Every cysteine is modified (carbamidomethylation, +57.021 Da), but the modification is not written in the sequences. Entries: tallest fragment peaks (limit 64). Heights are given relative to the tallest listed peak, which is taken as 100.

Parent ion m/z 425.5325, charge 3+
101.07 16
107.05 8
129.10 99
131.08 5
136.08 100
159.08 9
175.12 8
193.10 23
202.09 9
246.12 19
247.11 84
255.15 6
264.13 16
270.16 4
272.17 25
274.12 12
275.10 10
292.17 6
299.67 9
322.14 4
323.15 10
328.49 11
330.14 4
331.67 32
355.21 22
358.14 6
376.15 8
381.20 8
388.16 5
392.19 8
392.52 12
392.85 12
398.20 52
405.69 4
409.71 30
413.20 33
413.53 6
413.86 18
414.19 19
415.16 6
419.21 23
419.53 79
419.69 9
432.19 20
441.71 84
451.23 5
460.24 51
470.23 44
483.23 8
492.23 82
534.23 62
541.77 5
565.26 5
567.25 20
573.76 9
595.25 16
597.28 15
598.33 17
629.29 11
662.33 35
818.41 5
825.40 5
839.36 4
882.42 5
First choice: QYTGYKDM[+15.9949]PR
Est. probability: 0.99
Modifications: oxidation on M8; Elemental formula: C55H83N15O18S; Calculated monoisotopic mass: 1273.5761 Da; Precursor mass error: -0.4 ppm; Bond coverage: 9 of 9; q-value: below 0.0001; Protein: Small ribosomal subunit protein uS8 (rpsH, A0A139L2R7); Residues: 86-95; Taxon: Bacteroides intestinalis; Order taken from the database: none
Matched peaks: y1 (175.12) | y2 (272.17) | y3 (419.21) | y4 (534.23) | y5 (662.33) | y5++ (331.67) | y6 (825.40) | y6++ (413.20) | y7 (882.42) | y7++ (441.71) | y8++ (492.23) | y8+++ (328.49) | y9++ (573.76) | y2-NH3 (255.15) | y3-CH4SO (355.21) | y4-CH4SO (470.23) | y5-CH4SO (598.33) | y5-CH4SO++ (299.67) | y5-NH3++ (323.15) | y6-CH4SO++ (381.20) | y7-CH4SO (818.41) | y7-CH4SO++ (409.71) | y8-CH4SO++ (460.24) | y8-H2O++ (483.23) | y9-CH4SO++ (541.77) | b2-H2O (274.12) | b2-NH3 (275.10) | b3-NH3 (376.15) | b4-H2O (432.19) | b5-H2O (595.25) | b7-NH3 (839.36) | b7-H2O++ (419.69) | a1 (101.07) | a2 (264.13) | parent-H2O+++ (419.53) | int TG-CO (131.08) | int TG (159.08) | int YK (292.17) | int YTG (322.14) | immonium Y (136.08)

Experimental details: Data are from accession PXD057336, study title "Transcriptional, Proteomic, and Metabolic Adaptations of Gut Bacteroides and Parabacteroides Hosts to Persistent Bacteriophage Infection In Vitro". Digestion of the proteins employed trypsin. Instrument: Orbitrap Exploris 480, HCD.